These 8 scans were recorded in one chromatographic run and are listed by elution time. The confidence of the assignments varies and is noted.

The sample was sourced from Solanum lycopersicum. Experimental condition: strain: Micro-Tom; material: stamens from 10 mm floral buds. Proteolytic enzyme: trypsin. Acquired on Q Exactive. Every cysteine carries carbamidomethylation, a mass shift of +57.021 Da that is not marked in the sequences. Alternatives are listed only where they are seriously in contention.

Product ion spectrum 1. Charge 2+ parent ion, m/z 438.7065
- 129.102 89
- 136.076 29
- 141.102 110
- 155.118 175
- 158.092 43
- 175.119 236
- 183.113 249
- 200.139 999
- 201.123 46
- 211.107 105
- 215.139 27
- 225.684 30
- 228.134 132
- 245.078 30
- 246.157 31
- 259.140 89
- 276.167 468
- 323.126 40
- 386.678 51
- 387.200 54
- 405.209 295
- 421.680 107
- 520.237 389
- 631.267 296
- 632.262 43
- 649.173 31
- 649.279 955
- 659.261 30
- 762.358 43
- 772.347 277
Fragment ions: y1 +R at 175.119; y2 +T at 276.167; y3 +E at 405.209; y4 +D at 520.237; y5 +E at 649.279; y6 +L at 762.358; b2 +NL at 228.134; y1-NH3 at 158.092; y2-NH3 at 259.140; y3-H2O at 387.200; y5-H2O at 631.267; b2-NH3 at 211.107; a2 at 200.139; internal ED at 245.078
Match: NLEDETR (99%)
Theoretical neutral mass: 875.3985 Da
Cleavages seen: 6 of 6

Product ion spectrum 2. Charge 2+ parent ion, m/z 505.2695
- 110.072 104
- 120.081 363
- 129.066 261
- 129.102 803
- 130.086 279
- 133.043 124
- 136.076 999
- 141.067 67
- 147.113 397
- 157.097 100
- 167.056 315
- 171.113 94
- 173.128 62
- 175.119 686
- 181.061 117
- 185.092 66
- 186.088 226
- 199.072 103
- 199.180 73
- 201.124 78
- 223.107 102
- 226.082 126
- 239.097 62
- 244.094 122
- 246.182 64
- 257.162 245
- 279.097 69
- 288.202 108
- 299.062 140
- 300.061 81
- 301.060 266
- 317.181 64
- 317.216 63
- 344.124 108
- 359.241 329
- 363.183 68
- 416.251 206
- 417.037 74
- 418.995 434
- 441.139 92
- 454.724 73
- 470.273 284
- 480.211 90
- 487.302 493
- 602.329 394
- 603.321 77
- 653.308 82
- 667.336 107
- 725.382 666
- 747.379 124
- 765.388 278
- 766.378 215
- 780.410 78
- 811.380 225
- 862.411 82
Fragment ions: y1 +K at 147.113; y2 +V at 246.182; y3 +A at 317.216; y7 at 725.382; b2 +AG at 129.066; b3 +G at 186.088; y1-H2O at 129.102; y1-NH3 at 130.086; Imm-Y at 136.076
Match: AGGVSYSAAVK (99%)
Theoretical neutral mass: 1008.5240 Da
Cleavages seen: 6 of 10
Protein: Inducible plastid-lipid associated protein (CHRD, A0RZD0)
Protein positions: 113-123

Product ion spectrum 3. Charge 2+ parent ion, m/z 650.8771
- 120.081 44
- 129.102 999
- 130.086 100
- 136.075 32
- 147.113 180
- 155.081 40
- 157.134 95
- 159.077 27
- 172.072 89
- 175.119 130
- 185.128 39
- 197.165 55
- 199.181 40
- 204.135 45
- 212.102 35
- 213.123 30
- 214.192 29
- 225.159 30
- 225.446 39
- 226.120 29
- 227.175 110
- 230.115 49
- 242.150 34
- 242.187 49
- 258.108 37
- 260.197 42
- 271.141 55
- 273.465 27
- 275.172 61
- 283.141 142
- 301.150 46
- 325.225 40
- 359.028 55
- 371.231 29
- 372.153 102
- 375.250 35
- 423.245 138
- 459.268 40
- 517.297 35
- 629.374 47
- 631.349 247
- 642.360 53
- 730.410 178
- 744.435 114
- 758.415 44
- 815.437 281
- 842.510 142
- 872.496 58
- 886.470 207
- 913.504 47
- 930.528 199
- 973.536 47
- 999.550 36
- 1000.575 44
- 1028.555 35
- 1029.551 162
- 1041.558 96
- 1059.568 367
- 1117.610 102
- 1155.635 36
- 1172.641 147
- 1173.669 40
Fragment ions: y1 +K at 147.113; y2 +I at 260.197; y4 +EQ at 517.297; y5 +N at 631.349; y6 +V at 730.410; y8 +SI at 930.528; y9 +E at 1059.568; y10 +I at 1172.641; b2 +KI at 242.187; b3 +E at 371.231; b8 at 913.504; b9 +Q at 1041.558; y1-H2O at 129.102; y1-NH3 at 130.086; y10-NH3 at 1155.635; b2-NH3 at 225.159; a2 at 214.192; precursor-NH3^2 at 642.360; internal NEQ at 372.153
Match: KIESIVNEQIK (99%)
Theoretical neutral mass: 1299.7398 Da
Cleavages seen: 9 of 10
Protein: Alanine--tRNA ligase (A0A3Q7FN98)
Protein positions: 536-546

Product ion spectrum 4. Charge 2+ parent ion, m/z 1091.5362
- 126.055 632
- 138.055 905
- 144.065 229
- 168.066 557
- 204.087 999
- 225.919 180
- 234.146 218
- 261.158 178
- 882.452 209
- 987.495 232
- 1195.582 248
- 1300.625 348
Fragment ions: y2 +SK at 234.146; y9 at 987.495; y12 +PTD at 1300.625; b2 +FI at 261.158; b8 at 882.452; b11 +PTD at 1195.582
Match: FIVEAANHPTDPDADEILSK (60%)

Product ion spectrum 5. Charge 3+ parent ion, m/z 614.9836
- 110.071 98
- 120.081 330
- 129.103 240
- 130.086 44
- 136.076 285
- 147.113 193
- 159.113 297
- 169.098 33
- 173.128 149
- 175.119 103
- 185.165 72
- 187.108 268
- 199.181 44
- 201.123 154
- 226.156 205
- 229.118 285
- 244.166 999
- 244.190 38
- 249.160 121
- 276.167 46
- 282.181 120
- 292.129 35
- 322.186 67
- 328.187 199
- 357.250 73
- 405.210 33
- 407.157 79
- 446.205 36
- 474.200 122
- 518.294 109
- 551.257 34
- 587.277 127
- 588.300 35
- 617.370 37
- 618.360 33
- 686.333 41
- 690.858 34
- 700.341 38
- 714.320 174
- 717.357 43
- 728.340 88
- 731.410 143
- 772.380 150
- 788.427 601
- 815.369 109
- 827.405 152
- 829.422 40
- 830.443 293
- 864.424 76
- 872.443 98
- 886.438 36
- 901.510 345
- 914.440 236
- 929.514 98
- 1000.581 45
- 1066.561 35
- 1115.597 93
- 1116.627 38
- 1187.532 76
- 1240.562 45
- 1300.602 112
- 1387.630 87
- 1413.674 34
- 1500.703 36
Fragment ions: y1 +K at 147.113; y2 +P at 244.166; y3 +I at 357.250; y5 +NF at 618.360; y7 +PD at 830.443; y8 +V at 929.514; y9 +H at 1066.561; y12^2 +QDA at 690.858; y13^2 +Y at 772.380; y15^2 +SL at 872.443; b2 +VS at 187.108; b8 at 914.440; y1-H2O at 129.103; y1-NH3 at 130.086; y2-H2O at 226.156; b2-H2O at 169.098; b3-H2O at 282.181; a2 at 159.113; a8 at 886.438; internal SL-CO at 173.128; internal SL at 201.123; internal YQ at 292.129; internal YQD at 407.157; internal PDNF at 474.200; Imm-H at 110.071; Imm-F at 120.081; Imm-Y at 136.076
Match: VSLYQDAHVPDNFIPK (99%)
Theoretical neutral mass: 1841.9312 Da
Cleavages seen: 11 of 15
Protein: Phospholipase D alpha 1 (PLDa1, Q9SDZ6)
Protein positions: 182-197

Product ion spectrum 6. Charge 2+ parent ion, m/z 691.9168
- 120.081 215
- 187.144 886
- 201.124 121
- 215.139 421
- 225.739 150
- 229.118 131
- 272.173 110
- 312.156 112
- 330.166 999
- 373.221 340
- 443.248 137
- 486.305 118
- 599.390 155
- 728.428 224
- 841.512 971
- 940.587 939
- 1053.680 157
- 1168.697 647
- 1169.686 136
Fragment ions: y2 +PR at 272.173; y3 +T at 373.221; y4 +I at 486.305; y5 +L at 599.390; y6 +E at 728.428; y7 +L at 841.512; y8 +V at 940.587; y9 +I at 1053.680; y10 +D at 1168.697; b2 +TL at 215.139; b3 +D at 330.166; b4 +I at 443.248; b3-H2O at 312.156; a2 at 187.144; internal LD-CO at 201.124; internal LD at 229.118
Match: TLDIVLELITPR (99%)
Theoretical neutral mass: 1381.8181 Da
Cleavages seen: 9 of 11

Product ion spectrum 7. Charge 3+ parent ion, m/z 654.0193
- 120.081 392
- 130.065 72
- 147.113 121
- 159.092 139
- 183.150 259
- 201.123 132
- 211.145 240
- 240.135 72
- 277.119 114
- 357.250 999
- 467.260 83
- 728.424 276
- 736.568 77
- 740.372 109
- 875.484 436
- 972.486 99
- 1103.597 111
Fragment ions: y1 +K at 147.113; y3 +PI at 357.250; y6 +EEI at 728.424; y7 +F at 875.484; y9 +DI at 1103.597; b8 at 972.486; b2-H2O at 240.135; b4-H2O at 467.260; b6-H2O at 740.372; internal IP-CO at 183.150; internal LS at 201.123; internal IP at 211.145; internal FE at 277.119; Imm-F at 120.081; Imm-W at 159.092
Match: EKNLSWVDIFEEIPIK (90%)
Theoretical neutral mass: 1959.0353 Da
Cleavages seen: 6 of 15
Protein: Eukaryotic translation initiation factor 3 subunit H (A0A3Q7I968)
Protein positions: 681-696

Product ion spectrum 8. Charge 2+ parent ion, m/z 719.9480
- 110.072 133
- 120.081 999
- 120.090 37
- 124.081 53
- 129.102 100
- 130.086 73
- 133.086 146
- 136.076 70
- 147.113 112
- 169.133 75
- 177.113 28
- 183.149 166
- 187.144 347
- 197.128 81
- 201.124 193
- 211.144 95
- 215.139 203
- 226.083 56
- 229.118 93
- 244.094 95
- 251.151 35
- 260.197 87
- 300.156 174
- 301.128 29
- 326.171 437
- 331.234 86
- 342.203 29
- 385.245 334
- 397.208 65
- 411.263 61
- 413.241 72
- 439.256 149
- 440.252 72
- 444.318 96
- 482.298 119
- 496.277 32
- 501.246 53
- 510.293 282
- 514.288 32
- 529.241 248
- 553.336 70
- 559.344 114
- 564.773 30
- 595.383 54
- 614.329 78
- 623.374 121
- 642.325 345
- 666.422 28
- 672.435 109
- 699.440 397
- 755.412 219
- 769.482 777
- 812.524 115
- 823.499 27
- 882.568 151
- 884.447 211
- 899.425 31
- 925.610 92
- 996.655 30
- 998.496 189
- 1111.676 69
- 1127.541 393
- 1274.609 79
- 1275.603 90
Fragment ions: y1 +K at 147.113; y2 +L at 260.197; y3 +A at 331.234; y7 at 699.440; y8 +I at 812.524; y9 +L at 925.610; y10 +A at 996.655; y11 +D at 1111.676; b2 +TL at 215.139; b5 +LDA at 514.288; y1-H2O at 129.102; y1-NH3 at 130.086; b2-H2O at 197.128; b5-H2O at 496.277; a2 at 187.144
Match: TLLDALIPALSALK (98%)
Theoretical neutral mass: 1437.8807 Da
Cleavages seen: 9 of 13
Protein: Putative 3,4-dihydroxy-2-butanone kinase (DHBK, O04059)
Protein positions: 507-520